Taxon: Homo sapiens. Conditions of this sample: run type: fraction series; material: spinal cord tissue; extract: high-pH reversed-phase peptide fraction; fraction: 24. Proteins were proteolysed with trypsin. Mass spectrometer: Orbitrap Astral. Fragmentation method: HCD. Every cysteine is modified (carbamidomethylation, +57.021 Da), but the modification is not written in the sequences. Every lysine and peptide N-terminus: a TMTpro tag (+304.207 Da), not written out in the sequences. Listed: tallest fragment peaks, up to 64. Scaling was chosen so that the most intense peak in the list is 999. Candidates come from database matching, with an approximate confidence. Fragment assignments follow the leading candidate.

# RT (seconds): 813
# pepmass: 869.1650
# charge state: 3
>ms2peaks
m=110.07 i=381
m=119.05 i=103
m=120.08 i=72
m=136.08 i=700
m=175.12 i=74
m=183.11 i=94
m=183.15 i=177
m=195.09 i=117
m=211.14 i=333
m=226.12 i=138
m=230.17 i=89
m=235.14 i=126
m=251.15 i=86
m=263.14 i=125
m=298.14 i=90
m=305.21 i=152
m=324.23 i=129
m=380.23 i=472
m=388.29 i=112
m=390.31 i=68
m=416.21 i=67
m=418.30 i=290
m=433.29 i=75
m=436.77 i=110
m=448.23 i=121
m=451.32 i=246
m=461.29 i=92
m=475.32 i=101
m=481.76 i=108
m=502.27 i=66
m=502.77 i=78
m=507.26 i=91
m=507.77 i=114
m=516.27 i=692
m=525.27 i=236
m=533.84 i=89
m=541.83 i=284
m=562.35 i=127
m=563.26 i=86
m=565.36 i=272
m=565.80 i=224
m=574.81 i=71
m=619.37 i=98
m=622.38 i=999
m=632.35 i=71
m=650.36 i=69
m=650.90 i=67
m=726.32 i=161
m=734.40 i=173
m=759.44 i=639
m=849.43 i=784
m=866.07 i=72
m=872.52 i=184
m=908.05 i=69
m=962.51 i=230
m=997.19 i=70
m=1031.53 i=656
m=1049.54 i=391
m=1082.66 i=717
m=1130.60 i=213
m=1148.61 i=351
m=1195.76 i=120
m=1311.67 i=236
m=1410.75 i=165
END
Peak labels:
y3: 622.38
b6: 849.43
y7: 1082.66
Y immonium: 136.08
b8-H2O: 1031.53
y4: 759.44
y4++: 380.23
b8: 1049.54
H immonium: 110.07
b9: 1148.61
IP internal: 211.14
b1: 418.30
y7++: 541.83
y2: 565.36
y1: 451.32
b10: 1311.67
b7: 962.51
b9-H2O: 1130.60
y5: 872.52
IP-CO internal: 183.15
b5: 734.40
b11: 1410.75
whole tag: 305.21
IPL internal: 324.23
b3: 562.35
VY-CO internal: 235.14
VY internal: 263.14
y8: 1195.76
HG internal: 195.09
y5++: 436.77
b2: 475.32
b4: 619.37
PLIH internal: 461.29
IH internal: 251.15
PLIHGN internal: 632.35
a1: 390.31
Peptide call: LGSGDDISVYVIPLIHGNK, probability 99%
Mods: only the fixed ones | Theoretical neutral mass: 2604.4772 Da | Precursor error: -1.6 ppm | Bond coverage: 17 of 18 | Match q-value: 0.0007 | Source protein: Protein phosphatase 1H (PPM1H, Q9ULR3) | Residues: 494-512 | Taxon: Homo sapiens | Neutral mass: 2604.473 Da | Order not shown by the fragments: P13-L14